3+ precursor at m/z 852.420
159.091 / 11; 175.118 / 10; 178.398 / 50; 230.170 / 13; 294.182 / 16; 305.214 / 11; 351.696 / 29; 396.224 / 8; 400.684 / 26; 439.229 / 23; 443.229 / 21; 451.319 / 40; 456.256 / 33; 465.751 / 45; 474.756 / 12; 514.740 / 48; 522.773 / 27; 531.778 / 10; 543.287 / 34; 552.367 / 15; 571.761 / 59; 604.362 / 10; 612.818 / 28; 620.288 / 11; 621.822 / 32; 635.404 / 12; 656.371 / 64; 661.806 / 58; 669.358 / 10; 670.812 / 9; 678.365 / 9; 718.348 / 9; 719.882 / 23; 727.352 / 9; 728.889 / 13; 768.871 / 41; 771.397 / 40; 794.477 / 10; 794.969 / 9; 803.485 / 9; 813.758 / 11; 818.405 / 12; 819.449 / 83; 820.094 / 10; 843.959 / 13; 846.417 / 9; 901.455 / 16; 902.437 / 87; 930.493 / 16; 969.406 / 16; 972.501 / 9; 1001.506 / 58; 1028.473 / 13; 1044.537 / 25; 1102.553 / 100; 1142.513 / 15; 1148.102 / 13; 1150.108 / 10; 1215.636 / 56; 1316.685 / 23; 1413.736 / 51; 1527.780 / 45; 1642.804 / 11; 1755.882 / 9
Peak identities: y(1) = 175.118 | y(4) = 456.256 | y(5) = 543.287 | y(6) = 656.371 | y(7) = 771.397 | y(8) = 902.437 | y(9) = 1001.506 | y(10) = 1102.553 | y(11) = 1215.636 | y(12) = 1316.685 | y(13) = 1413.736 | y(14) = 1527.780 | y(15) = 1642.804 | y(16) = 1755.882 | b(4)^2 = 400.684 | b(6) = 1028.473 | b(6)^2 = 514.740 | b(7) = 1142.513 | b(7)^2 = 571.761 | b(8)^2 = 620.288 | b(9)^2 = 670.812 | b(10)^2 = 727.352 | y(4)-NH3 = 439.229 | b(3)-H3PO4^2 = 294.182 | b(4)-H3PO4^2 = 351.696 | b(6)-H3PO4 = 930.493 | b(6)-H3PO4^2 = 465.751 | b(7)-H3PO4 = 1044.537 | b(7)-H3PO4^2 = 522.773 | b(9)-H3PO4^2 = 621.822 | b(9)-H2O^2 = 661.806 | b(10)-H3PO4^2 = 678.365 | b(10)-H2O^2 = 718.348 | b(11)-H3PO4^2 = 728.889 | b(11)-H2O^2 = 768.871 | b(12)-H2O^2 = 818.405 | b(14)-H3PO4^2 = 901.455 | precursor-H2O^3 = 846.417 | whole tag = 305.214
Peptide: (tmtpro)-RGS(ph)DIDNPTLTVMDISPPSR, 99%
Molecular formula: C98[13C]7H177N28[15N]2O39PS; Explained intensity: 72%; Bonds covered: 14 of 19; Protein match: Mitogen-activated protein kinase kinase kinase 2 (MAP3K2, Q9Y2U5); Protein's organism: Homo sapiens

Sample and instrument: The sample derives from Homo sapiens. Experimental condition: extract: phosphopeptide enrichment (Fe-NTA). enzyme=trypsin. Instrument: Orbitrap Fusion Lumos, HCD.